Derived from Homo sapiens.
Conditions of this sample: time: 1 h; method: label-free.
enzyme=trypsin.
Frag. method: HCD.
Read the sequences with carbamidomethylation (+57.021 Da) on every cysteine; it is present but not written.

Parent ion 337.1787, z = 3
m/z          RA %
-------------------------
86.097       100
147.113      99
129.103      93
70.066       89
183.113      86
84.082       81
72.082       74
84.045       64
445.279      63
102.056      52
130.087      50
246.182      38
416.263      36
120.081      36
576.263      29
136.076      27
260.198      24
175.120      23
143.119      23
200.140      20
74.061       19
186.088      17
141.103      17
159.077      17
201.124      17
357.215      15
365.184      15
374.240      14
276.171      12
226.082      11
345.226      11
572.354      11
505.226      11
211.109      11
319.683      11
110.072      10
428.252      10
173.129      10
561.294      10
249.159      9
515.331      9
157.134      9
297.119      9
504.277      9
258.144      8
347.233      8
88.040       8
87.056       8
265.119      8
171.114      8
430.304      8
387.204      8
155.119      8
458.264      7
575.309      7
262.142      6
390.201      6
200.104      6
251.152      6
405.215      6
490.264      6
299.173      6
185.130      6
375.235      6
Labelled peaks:
y1 +K: 147.113
y1++: 74.061
y2 +V: 246.182
y3 +T: 347.233
b2 +KF: 276.171
b3 +E: 405.215
y1-H2O: 129.103
y1-NH3: 130.087
y4-H2O: 458.264
b3-H2O: 387.204
imm V: 72.082
imm E-H2O: 84.045
imm K-NH3: 84.082
imm E: 102.056
imm F: 120.081
ID: KFEEETVK - 0.95
Modifications: none; Molecular formula: C45H72N10O16; Theoretical neutral mass: 1008.5128 Da; Precursor error: +1.5 ppm; Share of listed intensity explained: 42%; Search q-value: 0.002; Protein match: Eukaryotic translation initiation factor 5B (EIF5B, O60841); Precursor neutral mass: 1008.514 Da